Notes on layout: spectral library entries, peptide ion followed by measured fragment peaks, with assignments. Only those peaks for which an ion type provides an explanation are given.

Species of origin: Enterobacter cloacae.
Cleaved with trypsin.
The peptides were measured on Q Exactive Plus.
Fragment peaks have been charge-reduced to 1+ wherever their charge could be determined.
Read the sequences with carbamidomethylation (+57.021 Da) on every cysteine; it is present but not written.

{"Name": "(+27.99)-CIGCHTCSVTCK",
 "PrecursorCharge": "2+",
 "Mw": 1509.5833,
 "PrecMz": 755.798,
 "masses": [110.072,129.103,130.087,133.044,147.114,262.087,274.122,289.135,302.119,307.144,359.138,408.192,576.737,594.289,605.242,656.232,661.789,746.792,855.372,986.333,992.417,1004.333,1085.386,1103.393,1186.449,1209.465],
 "heights": [246,742,158,351,707,257,238,98,329,991,316,999,97,144,274,322,209,351,527,151,356,240,575,211,238,311],
 "annotation": ["imm(H)","y1-H2O","y1-NH3","imm(C(cam))","y1","int. TC","a2","y2-H2O","b2","y2","b3","y3","y9 2+","y5","y10 2+","b5","y11 2+","prec-H2O 2+","y7","b8-H2O","y8","b8","b9-H2O","b9","b10-H2O","y10"]}
Match confidence: 0.90